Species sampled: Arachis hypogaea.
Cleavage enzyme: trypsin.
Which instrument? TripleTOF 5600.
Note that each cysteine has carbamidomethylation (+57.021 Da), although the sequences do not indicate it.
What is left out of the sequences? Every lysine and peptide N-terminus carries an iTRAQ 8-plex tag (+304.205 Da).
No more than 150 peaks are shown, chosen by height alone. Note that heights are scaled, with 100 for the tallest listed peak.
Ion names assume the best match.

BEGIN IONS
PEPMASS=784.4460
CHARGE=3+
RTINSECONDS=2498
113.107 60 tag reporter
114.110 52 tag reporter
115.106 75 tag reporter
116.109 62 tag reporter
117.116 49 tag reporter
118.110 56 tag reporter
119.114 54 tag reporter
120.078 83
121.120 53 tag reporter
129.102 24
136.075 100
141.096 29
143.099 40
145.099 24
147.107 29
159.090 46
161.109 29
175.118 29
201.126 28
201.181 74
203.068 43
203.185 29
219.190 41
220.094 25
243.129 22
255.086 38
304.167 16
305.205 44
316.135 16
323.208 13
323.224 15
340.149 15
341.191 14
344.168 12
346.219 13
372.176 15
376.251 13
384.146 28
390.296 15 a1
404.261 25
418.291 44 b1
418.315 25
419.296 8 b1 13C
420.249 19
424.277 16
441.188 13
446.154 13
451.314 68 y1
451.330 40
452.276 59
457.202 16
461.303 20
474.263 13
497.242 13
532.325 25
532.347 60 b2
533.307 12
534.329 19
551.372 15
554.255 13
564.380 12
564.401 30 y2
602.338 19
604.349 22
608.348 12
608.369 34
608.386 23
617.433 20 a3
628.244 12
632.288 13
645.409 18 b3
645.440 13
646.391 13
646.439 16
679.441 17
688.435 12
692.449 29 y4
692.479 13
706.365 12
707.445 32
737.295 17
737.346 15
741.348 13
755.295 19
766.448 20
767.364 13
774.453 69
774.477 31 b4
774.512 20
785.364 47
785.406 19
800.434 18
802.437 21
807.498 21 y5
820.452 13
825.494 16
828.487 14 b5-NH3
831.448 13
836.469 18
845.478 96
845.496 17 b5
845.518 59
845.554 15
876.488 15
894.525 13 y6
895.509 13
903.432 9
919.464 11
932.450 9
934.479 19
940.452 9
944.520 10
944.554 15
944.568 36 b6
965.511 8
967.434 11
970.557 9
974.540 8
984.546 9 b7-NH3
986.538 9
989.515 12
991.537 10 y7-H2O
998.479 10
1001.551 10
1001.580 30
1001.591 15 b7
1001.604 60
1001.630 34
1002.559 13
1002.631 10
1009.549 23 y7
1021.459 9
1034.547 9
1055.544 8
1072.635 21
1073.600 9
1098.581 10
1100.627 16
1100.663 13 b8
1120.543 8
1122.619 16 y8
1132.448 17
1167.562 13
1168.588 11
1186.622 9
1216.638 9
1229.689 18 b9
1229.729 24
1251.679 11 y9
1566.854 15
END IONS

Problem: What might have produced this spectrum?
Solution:
1) LNLEAVGVELDSN[Deamidated]GAIK (confident, 98%)

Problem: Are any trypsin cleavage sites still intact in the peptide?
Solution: None present.

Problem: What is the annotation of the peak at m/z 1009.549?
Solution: The peak at m/z 1009.549 is y7: the last 7 residues (DSNGAIK), charge 1+.